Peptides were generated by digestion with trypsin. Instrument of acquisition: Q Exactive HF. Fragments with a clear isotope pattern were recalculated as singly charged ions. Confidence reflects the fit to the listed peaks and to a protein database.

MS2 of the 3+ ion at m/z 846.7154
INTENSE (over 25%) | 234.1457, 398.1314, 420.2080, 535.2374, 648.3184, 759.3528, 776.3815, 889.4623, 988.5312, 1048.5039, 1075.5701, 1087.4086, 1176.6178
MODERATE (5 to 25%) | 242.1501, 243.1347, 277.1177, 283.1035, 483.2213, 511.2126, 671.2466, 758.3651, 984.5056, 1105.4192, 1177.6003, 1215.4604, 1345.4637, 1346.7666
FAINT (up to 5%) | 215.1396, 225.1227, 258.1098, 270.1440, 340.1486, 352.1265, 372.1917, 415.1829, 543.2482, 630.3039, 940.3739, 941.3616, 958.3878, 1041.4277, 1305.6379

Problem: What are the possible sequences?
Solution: EGNDLYHEM[Oxidation]QETSVIQLDGESK, high, 99%

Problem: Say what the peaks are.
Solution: 234.1457 [y2], 242.1501 [int(IQ)], 258.1098 [int(QE)], 283.1035 [b3-H2O], 398.1314 [b4-H2O], 415.1829 [b7++], 420.2080 [y4], 511.2126 [b5-H2O], 535.2374 [y5], 630.3039 [y6-H2O], 648.3184 [y6], 758.3651 [y7-H2O], 759.3528 [y7-NH3], 776.3815 [y7], 889.4623 [y8], 940.3739 [b8-H2O], 941.3616 [b8-NH3], 958.3878 [b8], 988.5312 [y9], 1041.4277 [b9-CH4SO], 1075.5701 [y10], 1087.4086 [b9-H2O], 1105.4192 [b9], 1176.6178 [y11], 1215.4604 [b10-H2O], 1305.6379 [y12]

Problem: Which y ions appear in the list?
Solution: y2, y4, y5, y6, y7, y8, y9, y10, y11 and y12.

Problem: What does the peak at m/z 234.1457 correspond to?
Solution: Ion y2 is the peak at m/z 234.1457: the last 2 residues (SK), charge 1+.

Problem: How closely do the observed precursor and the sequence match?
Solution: Calc. m/z 846.7149, error +0.6 ppm.